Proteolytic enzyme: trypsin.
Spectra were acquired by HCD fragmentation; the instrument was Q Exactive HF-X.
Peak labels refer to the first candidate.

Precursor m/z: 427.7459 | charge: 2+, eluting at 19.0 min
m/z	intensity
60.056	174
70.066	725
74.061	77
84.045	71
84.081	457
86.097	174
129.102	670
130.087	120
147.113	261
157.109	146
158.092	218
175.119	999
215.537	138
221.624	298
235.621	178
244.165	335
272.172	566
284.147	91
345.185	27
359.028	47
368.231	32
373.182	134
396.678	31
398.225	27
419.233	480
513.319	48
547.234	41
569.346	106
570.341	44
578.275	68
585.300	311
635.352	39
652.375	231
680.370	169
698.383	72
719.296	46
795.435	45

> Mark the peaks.
y1 +R: 175.119
y5: 569.346
y6 +E: 698.383
b3 +RES: 373.182
b4^2 +P: 235.621
b5^2 +P: 284.147
b6 +I: 680.370
y1-H2O: 157.109
y1-NH3: 158.092
y3-NH3: 368.231
a3: 345.185
a6: 652.375
p-NH3^2: 419.233
Imm-P: 70.066
Imm-E-H2O: 84.045
Imm-L/I: 86.097

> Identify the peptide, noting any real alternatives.
RESPPIR, 0.98